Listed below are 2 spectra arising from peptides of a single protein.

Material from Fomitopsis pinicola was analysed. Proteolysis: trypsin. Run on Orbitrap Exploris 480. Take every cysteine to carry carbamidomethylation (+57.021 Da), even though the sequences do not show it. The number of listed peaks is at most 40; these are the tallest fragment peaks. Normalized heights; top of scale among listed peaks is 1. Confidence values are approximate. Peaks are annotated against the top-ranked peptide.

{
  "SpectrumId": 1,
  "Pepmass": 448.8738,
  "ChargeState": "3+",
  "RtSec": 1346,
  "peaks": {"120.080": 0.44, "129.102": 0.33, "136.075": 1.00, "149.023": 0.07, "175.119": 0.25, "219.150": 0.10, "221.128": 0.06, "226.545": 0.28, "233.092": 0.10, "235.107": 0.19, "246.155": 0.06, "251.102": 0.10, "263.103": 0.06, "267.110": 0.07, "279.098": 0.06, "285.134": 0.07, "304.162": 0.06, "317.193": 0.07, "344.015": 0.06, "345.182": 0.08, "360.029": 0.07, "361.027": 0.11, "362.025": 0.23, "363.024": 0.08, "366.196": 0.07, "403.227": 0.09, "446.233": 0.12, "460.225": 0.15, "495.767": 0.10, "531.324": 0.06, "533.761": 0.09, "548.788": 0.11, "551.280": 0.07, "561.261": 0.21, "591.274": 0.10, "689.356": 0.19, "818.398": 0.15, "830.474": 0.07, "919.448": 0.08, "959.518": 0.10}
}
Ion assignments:
  175.119 y1+
  246.155 y2+
  317.193 y3+
  446.233 y4+
  561.261 y5+
  689.356 y6+
  345.182 y6++
  818.398 y7+
  919.448 y8+
  460.225 y8++
  533.761 y9++
  591.274 y10++
  279.098 b2+
  251.102 a2+
  235.107 internal DF-CO
  263.103 internal DF
  120.080 immonium F
  136.075 immonium Y
Ranking:
1. YDFTEKDEAAR (confidence 99%)
Likely interfering peptide: VFHEALDKVER, 3+, precursor 448.24. Ions: y2+ 304.162, y3+ 403.227, y4+ 531.324, y7+ 830.474, y8+ 959.518

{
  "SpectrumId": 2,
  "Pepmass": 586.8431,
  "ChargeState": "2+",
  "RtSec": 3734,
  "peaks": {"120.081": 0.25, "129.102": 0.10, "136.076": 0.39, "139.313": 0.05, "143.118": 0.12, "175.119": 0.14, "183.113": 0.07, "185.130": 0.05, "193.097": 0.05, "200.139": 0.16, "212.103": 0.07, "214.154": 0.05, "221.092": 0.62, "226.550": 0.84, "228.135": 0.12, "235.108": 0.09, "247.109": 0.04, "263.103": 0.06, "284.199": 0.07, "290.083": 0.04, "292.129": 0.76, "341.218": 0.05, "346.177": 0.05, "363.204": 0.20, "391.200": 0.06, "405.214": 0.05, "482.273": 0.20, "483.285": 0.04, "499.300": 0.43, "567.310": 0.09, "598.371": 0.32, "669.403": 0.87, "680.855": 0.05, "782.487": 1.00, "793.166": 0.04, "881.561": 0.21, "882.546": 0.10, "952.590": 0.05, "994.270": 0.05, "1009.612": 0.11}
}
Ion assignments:
  175.119 y1+
  499.300 y4+
  598.371 y5+
  669.403 y6+
  782.487 y7+
  881.561 y8+
  952.590 y9+
  1009.612 y10+
  221.092 b2+
  292.129 b3+
  391.200 b4+
  482.273 y4-NH3+
  193.097 a2+
  363.204 a4+
  185.130 internal LA
  200.139 internal NI-CO
  212.103 internal PN
  228.135 internal NI
  284.199 internal AVL
  341.218 internal GAVL
  136.076 immonium Y
Ranking:
1. YGAVLAVPNIR (confidence 99%)

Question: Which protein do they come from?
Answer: Prolyl endopeptidase (FOMPIDRAFT_1035541, S8EF69, Fomitopsis schrenkii).

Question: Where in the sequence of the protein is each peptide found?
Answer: YDFTEKDEAAR (449-459), YGAVLAVPNIR (536-546).

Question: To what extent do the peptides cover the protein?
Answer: The peptides cover 22 of the 746 residues, i.e. 3%.